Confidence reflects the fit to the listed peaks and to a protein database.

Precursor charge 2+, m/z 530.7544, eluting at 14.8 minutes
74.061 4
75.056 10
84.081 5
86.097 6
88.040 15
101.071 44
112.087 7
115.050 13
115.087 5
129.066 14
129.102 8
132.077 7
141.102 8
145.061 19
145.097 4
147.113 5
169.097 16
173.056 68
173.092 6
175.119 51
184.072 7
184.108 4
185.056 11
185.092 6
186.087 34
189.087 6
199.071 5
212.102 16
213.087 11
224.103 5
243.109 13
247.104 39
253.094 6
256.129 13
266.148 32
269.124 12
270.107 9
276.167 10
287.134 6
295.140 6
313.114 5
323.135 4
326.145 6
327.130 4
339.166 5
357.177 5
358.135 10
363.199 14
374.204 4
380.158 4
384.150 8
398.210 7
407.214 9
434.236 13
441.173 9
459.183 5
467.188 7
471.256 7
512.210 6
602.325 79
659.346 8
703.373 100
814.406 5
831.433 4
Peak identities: 175.119 -> y1 +R | 276.167 -> y2 +T | 363.199 -> y3 +S | 434.236 -> y4 +A | 266.148 -> y5 2+ +P | 602.325 -> y6 +A | 703.373 -> y7 +T | 831.433 -> y8 +Q | 173.056 -> b2 +DG | 358.135 -> b4 +GQ | 459.183 -> b5 +T | 814.406 -> y8-NH3 | 407.214 -> y8-H2O 2+ | 441.173 -> b5-H2O | 512.210 -> b6-H2O | 88.040 -> a1 | 145.061 -> a2 | 115.050 -> int. GG | 141.102 -> int. AP-CO | 145.097 -> int. TA-CO | 169.097 -> int. AP | 173.092 -> int. TA | 186.087 -> int. GQ | 189.087 -> int. ST | 243.109 -> int. GGQ | 256.129 -> int. PAS | 269.124 -> int. GQT-H2O | 287.134 -> int. GQT | 357.177 -> int. PAST | 74.061 -> immonium T | 101.071 -> immonium Q | 112.087 -> immonium R-NH3
Assignment: DGGQTAPASTR
Assignment confidence: 99%
Chemical formula: C41H69N15O18 | Monoisotopic mass: 1059.4945 Da | Share of listed intensity explained: 72% | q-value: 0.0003 | Protein match: Gelsolin (GSN, A0A8I3P0N3) | Position in protein: 643-653 | Taxon: Canis lupus | Observed mass: 1059.494 Da

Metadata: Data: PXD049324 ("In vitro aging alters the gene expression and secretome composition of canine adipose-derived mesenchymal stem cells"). The sample derives from Canis lupus familiaris. Recorded for this sample: strain: adipose-derived mesenchymal stem cells; material: secretome (conditioned culture medium); health: healthy donor; medium: serum-free DMEM low glucose, 48 h; extract: TCA/deoxycholate protein precipitation, trypsin digest. Digested with trypsin. Recorded on Q Exactive Plus.